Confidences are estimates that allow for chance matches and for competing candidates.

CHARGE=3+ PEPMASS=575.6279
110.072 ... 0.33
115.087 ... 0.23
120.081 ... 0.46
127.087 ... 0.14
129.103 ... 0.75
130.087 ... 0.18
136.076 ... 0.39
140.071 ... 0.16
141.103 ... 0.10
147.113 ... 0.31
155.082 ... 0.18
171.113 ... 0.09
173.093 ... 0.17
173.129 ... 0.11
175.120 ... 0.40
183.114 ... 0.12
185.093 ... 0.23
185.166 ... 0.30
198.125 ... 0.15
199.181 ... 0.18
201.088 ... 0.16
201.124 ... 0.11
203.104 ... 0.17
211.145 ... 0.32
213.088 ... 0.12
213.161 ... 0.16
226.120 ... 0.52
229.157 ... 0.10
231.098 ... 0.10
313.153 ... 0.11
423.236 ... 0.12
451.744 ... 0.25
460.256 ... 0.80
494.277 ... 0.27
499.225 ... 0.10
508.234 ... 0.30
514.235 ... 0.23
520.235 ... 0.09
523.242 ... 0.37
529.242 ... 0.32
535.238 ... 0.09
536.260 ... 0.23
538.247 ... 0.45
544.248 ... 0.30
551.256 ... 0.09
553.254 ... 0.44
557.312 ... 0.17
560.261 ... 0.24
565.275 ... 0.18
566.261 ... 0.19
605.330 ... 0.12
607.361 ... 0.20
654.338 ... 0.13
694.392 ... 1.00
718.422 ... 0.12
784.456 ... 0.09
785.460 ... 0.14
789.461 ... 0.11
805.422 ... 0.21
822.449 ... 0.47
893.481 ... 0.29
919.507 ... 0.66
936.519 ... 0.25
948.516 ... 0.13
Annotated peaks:
147.113  y1 +K
557.312  y10++
226.120  b3 +AGP
129.103  y1-H2O
130.087  y1-NH3
198.125  a3
Candidates:
- AGPAEEGPSGPMEVLRK [60%]
- GGFRGGRGGGGDHKPQGK [10%]
- anything else [30%]

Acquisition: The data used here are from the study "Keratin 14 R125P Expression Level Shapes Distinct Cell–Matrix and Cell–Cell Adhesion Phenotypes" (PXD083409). Derived from Homo sapiens. Sample conditions: material: integrin adhesion complexes from keratinocytes; time: 72 h culture; extract: DTBP-crosslinked integrin adhesion complex isolation, in-gel trypsin digestion. Proteins were digested with trypsin. Instrument | Q Exactive HF.